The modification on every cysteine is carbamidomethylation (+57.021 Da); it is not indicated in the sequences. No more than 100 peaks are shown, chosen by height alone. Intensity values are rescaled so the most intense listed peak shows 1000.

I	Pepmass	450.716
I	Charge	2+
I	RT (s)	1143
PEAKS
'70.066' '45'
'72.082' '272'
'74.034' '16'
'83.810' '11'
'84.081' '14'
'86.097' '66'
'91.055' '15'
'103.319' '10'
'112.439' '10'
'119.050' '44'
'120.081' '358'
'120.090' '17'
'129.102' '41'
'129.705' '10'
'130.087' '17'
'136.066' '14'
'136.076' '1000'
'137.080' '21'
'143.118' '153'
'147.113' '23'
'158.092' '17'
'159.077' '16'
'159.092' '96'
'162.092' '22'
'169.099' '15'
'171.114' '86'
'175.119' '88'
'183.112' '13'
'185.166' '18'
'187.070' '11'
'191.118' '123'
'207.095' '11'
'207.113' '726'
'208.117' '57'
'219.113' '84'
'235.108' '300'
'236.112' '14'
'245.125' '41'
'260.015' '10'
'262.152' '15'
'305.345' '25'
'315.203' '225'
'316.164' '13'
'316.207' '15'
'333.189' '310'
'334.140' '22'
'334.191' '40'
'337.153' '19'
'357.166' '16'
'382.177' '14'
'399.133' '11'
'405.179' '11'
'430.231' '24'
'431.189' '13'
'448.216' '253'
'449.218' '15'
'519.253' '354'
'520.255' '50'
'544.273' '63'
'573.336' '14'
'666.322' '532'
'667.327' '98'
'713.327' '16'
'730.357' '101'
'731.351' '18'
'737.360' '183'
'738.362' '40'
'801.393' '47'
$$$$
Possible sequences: {"YAFADASR": 0.99}
PTMs: none
Molecular formula: C40H57N11O13
Theoretical neutral mass: 899.4137 Da
Explained intensity: 75%
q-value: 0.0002
Source protein: Cysteine dioxygenase (BJF96_g10253, A0A2J8BNT8)
Location: 69-76
Stretches of unproven order: none
Ion assignments: 120.08: imm F, 136.08: imm Y, 137.08: imm Y M+1, 158.09: y1-NH3, 159.08: internal-AS, 175.12: y1, 187.07: internal-AD, 191.12: internal-AF-CO, 207.11: a2, 208.12: a2 M+1, 219.11: internal-AF, 235.11: b2, 236.11: b2 M+1, 245.13: y2-NH3, 262.15: y2, 316.16: y3-NH3, 333.19: y3, 334.14: internal-FAD, 334.19: y3 M+1, 382.18: b3, 405.18: internal-AFAD, 431.19: y4-NH3, 448.22: y4, 449.22: y4 M+1, 519.25: y5, 520.26: y5 M+1, 666.32: y6, 667.33: y6 M+1, 737.36: y7, 738.36: y7 M+1
Probably co-isolated: VAWNDPAK, charge 2, m/z 450.73; its peaks: 147.11: y1, 171.11: b2, 315.20: y3, 430.23: y4, 544.27: y5, 730.36: y6, 801.39: y7

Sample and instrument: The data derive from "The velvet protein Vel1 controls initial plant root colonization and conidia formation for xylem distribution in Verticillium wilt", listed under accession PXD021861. Origin (species): Verticillium dahliae JR2. Sample conditions: strain: JR2; material: vegetative mycelium; medium: potato dextrose medium; time: 72 h growth; extract: GFP-Trap affinity pull-down eluate. The enzyme used for digestion was trypsin. For these measurements the instrument was Q Exactive HF and fragmentation was done by HCD.